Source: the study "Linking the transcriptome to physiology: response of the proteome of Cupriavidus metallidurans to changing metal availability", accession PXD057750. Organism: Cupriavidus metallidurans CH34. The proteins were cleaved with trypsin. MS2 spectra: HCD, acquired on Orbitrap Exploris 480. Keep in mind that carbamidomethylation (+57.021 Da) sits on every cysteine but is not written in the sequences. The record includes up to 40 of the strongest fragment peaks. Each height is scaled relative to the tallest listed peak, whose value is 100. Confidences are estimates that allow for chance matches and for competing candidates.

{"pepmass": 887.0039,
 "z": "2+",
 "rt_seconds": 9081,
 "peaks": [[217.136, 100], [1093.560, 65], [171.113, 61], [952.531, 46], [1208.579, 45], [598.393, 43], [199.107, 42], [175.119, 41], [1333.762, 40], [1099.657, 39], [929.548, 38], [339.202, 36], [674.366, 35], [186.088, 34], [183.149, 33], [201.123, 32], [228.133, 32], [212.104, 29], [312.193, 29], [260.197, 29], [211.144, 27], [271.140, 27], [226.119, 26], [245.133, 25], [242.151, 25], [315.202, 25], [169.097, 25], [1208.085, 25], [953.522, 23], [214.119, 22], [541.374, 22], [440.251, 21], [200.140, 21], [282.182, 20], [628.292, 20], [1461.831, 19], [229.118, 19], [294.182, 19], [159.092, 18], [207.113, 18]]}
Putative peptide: TPLQSFGISMLGPALLK (confidence 99%)
Monoisotopic mass: 1771.9906 Da
Error: +1.5 ppm
Matched intensity: 37%
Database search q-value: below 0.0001
Protein match: Acyl-CoA dehydrogenase protein (Rmet_4574, Q1LEJ0)
Position in protein: 92-108
Measured neutral mass: 1771.993 Da
Matched peaks: {"171.113": "a2+", "598.393": "y6+", "199.107": "b2+", "1333.762": "y13+", "1099.657": "y11+", "929.548": "y9+", "339.202": "int. PLQ", "312.193": "b3+", "260.197": "y2+", "226.119": "int. GPA", "541.374": "y5+", "440.251": "b4+", "282.182": "int. PAL", "1461.831": "y14+", "294.182": "b3-H2O+"}